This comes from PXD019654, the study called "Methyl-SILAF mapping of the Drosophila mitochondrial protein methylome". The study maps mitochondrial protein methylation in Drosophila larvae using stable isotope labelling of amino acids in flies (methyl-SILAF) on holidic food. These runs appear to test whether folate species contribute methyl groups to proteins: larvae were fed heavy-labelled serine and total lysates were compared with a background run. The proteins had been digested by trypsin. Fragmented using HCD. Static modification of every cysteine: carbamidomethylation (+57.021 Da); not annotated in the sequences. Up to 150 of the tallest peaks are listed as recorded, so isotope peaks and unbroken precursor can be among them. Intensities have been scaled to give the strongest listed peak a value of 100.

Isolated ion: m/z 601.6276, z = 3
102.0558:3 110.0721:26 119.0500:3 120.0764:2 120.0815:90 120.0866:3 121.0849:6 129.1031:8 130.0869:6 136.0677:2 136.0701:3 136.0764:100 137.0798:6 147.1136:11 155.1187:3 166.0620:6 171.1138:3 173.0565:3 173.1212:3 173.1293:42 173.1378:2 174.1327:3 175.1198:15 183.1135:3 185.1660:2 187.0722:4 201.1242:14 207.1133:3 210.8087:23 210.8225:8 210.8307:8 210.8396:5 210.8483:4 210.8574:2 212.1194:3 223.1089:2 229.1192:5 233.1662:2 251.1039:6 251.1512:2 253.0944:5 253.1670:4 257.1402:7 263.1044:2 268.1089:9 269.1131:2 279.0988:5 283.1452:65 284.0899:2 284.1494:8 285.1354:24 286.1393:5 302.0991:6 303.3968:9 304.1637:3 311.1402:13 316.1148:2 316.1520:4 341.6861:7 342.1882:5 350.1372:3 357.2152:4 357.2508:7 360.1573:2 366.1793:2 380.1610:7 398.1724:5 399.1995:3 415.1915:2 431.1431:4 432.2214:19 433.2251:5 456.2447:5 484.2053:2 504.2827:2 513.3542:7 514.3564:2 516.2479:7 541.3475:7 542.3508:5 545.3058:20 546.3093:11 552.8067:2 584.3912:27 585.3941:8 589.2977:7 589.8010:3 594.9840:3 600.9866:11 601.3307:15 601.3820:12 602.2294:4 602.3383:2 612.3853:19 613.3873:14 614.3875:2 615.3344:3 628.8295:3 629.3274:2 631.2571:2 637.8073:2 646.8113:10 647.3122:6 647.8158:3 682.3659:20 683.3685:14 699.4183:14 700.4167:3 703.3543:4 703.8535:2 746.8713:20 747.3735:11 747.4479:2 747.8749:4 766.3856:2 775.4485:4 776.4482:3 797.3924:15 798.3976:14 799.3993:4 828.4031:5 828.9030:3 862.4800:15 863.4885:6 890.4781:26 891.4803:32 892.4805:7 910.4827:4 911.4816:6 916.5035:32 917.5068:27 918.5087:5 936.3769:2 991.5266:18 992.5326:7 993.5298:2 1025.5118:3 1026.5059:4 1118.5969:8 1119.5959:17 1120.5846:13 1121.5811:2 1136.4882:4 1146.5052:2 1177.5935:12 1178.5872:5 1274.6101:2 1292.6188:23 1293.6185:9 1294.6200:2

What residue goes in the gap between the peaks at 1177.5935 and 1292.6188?
Observed 115.0253, residue mass 115.0269, matched to aspartate (D).

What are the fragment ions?
147.1136 y1
357.2508 y3
513.3542 y4
584.3912 y5
699.4183 y6
862.4800 y7
991.5266 y8
1177.5935 y10
589.2977 y10^2+
1292.6188 y11
646.8113 y11^2+
703.3543 y12^2+
746.8713 y13^2+
828.4031 y14^2+
311.1402 b2
398.1724 b3
129.1031 y1-H2O
130.0869 y1-NH3
1274.6101 y11-H2O
637.8073 y11-H2O^2+
380.1610 b3-H2O
283.1452 a2
173.0565 int(DG)
173.1293 int(SI-CO)
183.1135 int(SI-H2O)
187.0722 int(GE)
201.1242 int(SI)
223.1089 int(YS-CO)
229.1192 int(ID)
251.1039 int(YS)
279.0988 int(YD)
284.0899 int(DGE-H2O)
286.1393 int(IDG)
302.0991 int(DGE)
316.1148 int(GEE)
316.1520 int(SID)
350.1372 int(YDA)
431.1431 int(DGEE)
102.0558 imm. E
120.0815 imm. F
136.0764 imm. Y
121.0849 imm. F iso1
137.0798 imm. Y iso1
174.1327 int(SI-CO) iso1
284.1494 a2 iso1
514.3564 y4 iso1
585.3941 y5 iso1
589.8010 y10^2+ iso1
647.3122 y11^2+ iso1
647.8158 y11^2+ iso2
700.4167 y6 iso1
703.8535 y12^2+ iso1
747.3735 y13^2+ iso1
747.8749 y13^2+ iso2
828.9030 y14^2+ iso1
863.4885 y7 iso1
992.5326 y8 iso1
993.5298 y8 iso2
1178.5872 y10 iso1
1293.6185 y11 iso1
1294.6200 y11 iso2

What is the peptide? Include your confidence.
FYSIDGEEYDARPIK (near certain)
Another precursor seems to contribute: LRGTIAYDIDHIQER (3+), giving y1 175.1198, y2 304.1637, y3 432.2214, b5 541.3475, y4 545.3058, b6 612.3853, y5 682.3659, b7 775.4485, y6 797.3924, b8 890.4781, y7 910.4827, y8 1025.5118, b10 1118.5969